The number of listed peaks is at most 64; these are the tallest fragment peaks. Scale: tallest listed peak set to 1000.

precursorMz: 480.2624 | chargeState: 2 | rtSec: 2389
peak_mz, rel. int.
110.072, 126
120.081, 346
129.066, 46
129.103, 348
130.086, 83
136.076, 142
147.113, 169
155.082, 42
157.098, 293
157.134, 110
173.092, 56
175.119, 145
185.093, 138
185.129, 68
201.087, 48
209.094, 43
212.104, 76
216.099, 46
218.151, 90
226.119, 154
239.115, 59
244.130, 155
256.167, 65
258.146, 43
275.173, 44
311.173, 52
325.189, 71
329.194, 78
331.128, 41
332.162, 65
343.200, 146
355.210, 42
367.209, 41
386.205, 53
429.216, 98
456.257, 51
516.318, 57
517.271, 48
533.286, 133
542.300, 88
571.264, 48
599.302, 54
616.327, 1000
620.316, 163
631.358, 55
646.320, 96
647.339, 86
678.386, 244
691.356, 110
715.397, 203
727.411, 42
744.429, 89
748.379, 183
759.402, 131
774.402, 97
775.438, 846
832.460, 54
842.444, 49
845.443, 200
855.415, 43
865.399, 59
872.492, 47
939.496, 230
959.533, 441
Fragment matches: 147.11: y_1+ +K, 275.17: y_2+ +Q, 516.32: y_4+ +LQ, 744.43: y_6+ +DL, 216.10: b_2+ +TN, 331.13: b_3+ +D, 129.10: y_1-H2O+, 130.09: y_1-NH3+, 258.15: y_2-NH3+, 386.21: y_3-NH3+
Possible identities:
1. TNDLLQQK (fairly confident, 90%)
Molecular formula: C40H70N12O15; Monoisotopic mass: 958.5084 Da; Matched intensity: 11%; Bond coverage: 5 of 7; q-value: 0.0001; Measured neutral mass: 958.510 Da
Looks chimeric with: FNTHPDTGLTHAK, charge 3, m/z 480.24; its peaks: 218.15: y_2+, 355.21: y_3+, 456.26: y_4+, 727.41: y_7+, 842.44: y_8+, 939.50: y_9+

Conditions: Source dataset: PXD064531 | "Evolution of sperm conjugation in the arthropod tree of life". Sample conditions: organism: Cuerna striata; material: spermatostyles (pooled from several males); extract: SDS-PAGE gel slice, in-gel tryptic digest; fraction: gel slice 2. For digestion, trypsin was used. Data acquired on Orbitrap Fusion Lumos.